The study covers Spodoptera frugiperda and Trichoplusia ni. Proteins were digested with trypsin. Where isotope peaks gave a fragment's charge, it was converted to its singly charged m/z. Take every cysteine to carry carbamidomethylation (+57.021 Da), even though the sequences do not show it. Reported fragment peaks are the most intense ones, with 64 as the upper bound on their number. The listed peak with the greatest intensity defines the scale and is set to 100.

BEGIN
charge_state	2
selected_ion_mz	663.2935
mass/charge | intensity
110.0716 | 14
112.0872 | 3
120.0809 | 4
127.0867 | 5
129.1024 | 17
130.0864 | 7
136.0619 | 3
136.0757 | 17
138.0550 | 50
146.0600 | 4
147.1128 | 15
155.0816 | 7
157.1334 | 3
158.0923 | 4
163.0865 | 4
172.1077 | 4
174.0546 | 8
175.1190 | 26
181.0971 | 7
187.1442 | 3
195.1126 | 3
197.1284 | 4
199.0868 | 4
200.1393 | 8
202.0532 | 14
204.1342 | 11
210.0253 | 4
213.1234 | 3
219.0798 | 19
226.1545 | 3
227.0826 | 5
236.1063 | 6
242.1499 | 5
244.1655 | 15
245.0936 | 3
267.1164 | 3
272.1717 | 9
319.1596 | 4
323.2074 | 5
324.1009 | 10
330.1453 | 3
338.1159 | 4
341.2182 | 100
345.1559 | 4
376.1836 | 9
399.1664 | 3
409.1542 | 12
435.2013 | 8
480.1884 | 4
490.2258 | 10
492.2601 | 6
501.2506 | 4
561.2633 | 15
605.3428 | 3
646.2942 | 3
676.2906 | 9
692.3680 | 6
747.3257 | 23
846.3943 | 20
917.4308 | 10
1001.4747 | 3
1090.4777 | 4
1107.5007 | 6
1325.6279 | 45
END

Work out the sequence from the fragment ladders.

Taking the precursor at m/z 663.2935 with its charge of 2+, we get a neutral mass of 1324.572 Da.

Take water plus a proton (19.018) as the start and read the y series from the C-terminus:
y1 147.1128: +128.0950 = K
y2 204.1342: +57.0214 = G
y3 319.1596: +115.0254 = D
y4 376.1836: +57.0240 = G
y5 490.2258: +114.0422 = N
y6 561.2633: +71.0375 = A
y7 676.2906: +115.0273 = D
y8 747.3257: +71.0351 = A
y9 846.3943: +99.0686 = V
y10 917.4308: +71.0365 = A
y11 1107.5007: +190.0699 = W(+3.99)
What is left from the last y ion to MH+: 218.08 = possibly A + M(+15.99), or M + S (order not shown)

The b-ion series, read from the N-terminus, with a start of 1.007 (one proton):
b2 219.0798: +218.0725 = possibly A + M(+15.99), or M + S (order not shown)
b3 409.1542: +190.0744 = W(+3.99)
b4 480.1884: +71.0342 = A

From these steps alone: [218.0725]W(kyn)AVADANGDGK.

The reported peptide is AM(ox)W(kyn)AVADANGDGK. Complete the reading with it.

218.0725: AM(ox), 218.073 by calculation
Calculated mass 1324.572 Da; observed 1324.572 Da.

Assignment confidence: fairly high
Fragment assignments:
ion	m/z
y1-H2O	129.1024
y1-NH3	130.0864
y1	147.1128
b2-CH4SO	155.0816
y2	204.1342
b2	219.0798
int(AVA)	242.1499
y3	319.1596
b3-CH4SO	345.1559
y4	376.1836
b3	409.1542
b4	480.1884
y5	490.2258
y6	561.2633
y7	676.2906
y8	747.3257
y9	846.3943
y10	917.4308
y11-NH3	1090.4777
y11	1107.5007